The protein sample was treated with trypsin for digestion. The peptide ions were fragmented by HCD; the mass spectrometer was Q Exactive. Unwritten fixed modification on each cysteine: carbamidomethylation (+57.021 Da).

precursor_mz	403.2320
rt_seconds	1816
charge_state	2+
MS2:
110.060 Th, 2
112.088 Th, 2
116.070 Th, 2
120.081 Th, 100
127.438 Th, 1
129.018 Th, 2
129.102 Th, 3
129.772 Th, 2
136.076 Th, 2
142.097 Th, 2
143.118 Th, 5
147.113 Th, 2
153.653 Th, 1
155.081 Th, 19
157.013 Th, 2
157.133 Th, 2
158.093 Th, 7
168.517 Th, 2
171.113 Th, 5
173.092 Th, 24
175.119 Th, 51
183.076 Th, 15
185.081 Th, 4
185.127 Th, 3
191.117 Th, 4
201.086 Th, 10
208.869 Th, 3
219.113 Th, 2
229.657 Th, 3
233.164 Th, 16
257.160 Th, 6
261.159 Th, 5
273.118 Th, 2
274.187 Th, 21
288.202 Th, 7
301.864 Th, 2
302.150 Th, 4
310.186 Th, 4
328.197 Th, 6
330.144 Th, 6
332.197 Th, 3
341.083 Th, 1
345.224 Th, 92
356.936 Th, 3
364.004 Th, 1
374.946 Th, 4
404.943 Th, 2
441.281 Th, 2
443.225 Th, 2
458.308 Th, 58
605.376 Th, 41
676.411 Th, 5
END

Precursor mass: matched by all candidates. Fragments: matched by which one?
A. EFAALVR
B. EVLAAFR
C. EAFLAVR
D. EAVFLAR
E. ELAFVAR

Answer: C
Count of matched b and y ions: 5 for A, 2 for B, 8 for C, 4 for D and 3 for E.

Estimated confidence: 99%
Ion assignments: 175.12 y1; 274.19 y2; 345.22 y3; 458.31 y4; 229.66 y4^2+; 605.38 y5; 676.41 y6; 201.09 b2; 158.09 y1-17; 257.16 y2-17; 328.20 y3-17; 441.28 y4-17; 183.08 b2-18; 330.14 b3-18; 443.23 b4-18; 173.09 a2; 143.12 internal AV-28; 157.13 internal LA-28; 171.11 internal AV; 185.13 internal LA; 191.12 internal AF-28; 219.11 internal AF; 233.16 internal FL-28; 261.16 internal FL; 332.20 internal AFL; 112.09 imm(R-17); 120.08 imm(F)